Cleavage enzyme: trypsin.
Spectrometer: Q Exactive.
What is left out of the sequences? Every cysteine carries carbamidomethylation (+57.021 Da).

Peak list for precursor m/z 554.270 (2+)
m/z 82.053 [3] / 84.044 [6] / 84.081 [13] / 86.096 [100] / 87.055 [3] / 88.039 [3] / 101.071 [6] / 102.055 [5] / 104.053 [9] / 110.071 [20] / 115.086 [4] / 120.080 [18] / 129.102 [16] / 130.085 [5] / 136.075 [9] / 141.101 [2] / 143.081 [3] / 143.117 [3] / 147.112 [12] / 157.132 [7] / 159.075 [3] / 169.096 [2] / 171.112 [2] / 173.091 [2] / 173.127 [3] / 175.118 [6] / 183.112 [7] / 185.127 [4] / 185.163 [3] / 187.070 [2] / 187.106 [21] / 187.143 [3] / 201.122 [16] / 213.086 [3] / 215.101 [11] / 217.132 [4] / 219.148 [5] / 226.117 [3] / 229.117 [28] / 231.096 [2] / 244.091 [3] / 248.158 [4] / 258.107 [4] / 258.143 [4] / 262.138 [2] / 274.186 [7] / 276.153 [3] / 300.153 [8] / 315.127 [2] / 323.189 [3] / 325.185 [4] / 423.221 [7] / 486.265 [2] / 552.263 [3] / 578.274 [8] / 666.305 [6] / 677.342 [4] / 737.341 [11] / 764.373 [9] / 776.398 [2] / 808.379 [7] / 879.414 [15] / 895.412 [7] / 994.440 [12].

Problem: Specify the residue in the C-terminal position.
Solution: Lysine (K)

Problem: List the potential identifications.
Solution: IDAAANEFEK
Assignment confidence: very strong
Runners-up: none

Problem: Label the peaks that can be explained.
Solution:
* 84.044 = E-H2O immonium
* 84.081 = K-NH3 immonium
* 86.096 = L/I immonium
* 87.055 = N immonium
* 88.039 = D immonium
* 102.055 = E immonium
* 115.086 = int. AA-CO
* 120.080 = F immonium
* 129.102 = y(1)-H2O
* 130.085 = y(1)-NH3
* 143.081 = int. AA
* 147.112 = y(1)
* 159.075 = int. DA-CO
* 187.070 = int. DA
* 201.122 = a(2)
* 229.117 = b(2)
* 244.091 = int. NE
* 258.107 = int. DAA
* 258.143 = y(2)-H2O
* 276.153 = y(2)
* 300.153 = b(3)
* 315.127 = int. ANE
* 423.221 = y(3)
* 552.263 = y(4)
* 666.305 = y(5)
* 737.341 = y(6)
* 808.379 = y(7)
* 879.414 = y(8)
* 994.440 = y(9)

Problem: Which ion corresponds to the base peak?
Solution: The ion observed at m/z 86.096 is L/I immonium. It represents the immonium ion of leucine or isoleucine.

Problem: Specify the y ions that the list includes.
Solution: y1, y2, y3, y4, y5, y6, y7, y8 and y9.

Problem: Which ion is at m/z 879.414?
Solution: m/z 879.414 is due to y(8), that is, the last 8 residues (AAANEFEK), charge 1+.

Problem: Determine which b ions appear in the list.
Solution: b2 and b3.